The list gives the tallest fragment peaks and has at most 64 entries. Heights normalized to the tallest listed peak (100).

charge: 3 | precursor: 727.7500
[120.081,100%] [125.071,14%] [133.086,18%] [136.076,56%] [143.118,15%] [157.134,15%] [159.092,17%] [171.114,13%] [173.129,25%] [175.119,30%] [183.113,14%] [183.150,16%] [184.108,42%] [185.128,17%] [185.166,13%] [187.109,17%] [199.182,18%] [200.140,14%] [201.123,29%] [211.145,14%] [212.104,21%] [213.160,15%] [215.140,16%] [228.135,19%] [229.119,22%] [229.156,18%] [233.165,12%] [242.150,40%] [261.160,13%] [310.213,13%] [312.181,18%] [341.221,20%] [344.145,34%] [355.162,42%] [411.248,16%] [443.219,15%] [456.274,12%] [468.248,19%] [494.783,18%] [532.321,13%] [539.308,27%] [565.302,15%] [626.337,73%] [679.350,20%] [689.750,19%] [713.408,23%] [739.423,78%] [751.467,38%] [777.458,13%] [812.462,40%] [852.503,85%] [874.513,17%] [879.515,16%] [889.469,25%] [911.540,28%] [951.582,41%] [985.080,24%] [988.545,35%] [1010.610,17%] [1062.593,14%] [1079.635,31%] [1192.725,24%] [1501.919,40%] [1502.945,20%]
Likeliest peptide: NPPEQLPIVLQVLLSQVHR via the M+1 peak
Certainty: 80%
Next best: NPPEQ[Deamidated]LPIVLQVLLSQVHR (prob. 5%)
Protein match: Regulatory-associated protein of mTOR (RPTOR, Q8N122) | Position in protein: 428-446 | Taxon: Homo sapiens | Observed mass: 2180.228 Da (M+1 peak)
Fragment ions (best match): [(173.129, "int. LS-CO"), (175.119, "y1"), (183.113, "int. LS-H2O"), (183.150, "int. LP-CO"), (184.108, "a2"), (185.166, "int. IV-CO"), (200.140, "int. QV-CO"), (201.123, "int. LS"), (211.145, "int. LP"), (212.104, "b2"), (213.160, "int. IV"), (228.135, "int. QV"), (242.150, "int. QL"), (310.213, "int. PIV"), (312.181, "y2"), (341.221, "int. VLQ"), (355.162, "int. PEQ"), (411.248, "y3"), (468.248, "int. PEQL"), (539.308, "y4"), (565.302, "int. PPEQL"), (626.337, "y5"), (679.350, "b6"), (739.423, "y6"), (751.467, "y13²⁺"), (852.503, "y7"), (889.469, "b8"), (951.582, "y8"), (985.080, "y17²⁺"), (988.545, "b9"), (1062.593, "y9-NH3"), (1079.635, "y9"), (1192.725, "y10"), (1501.919, "y13")]

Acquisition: Species: Homo sapiens. Conditions of this sample: strain: RPE-1; material: cells; time: 2 h chase. Digestion of the proteins employed trypsin. The experiment used HCD for fragmentation.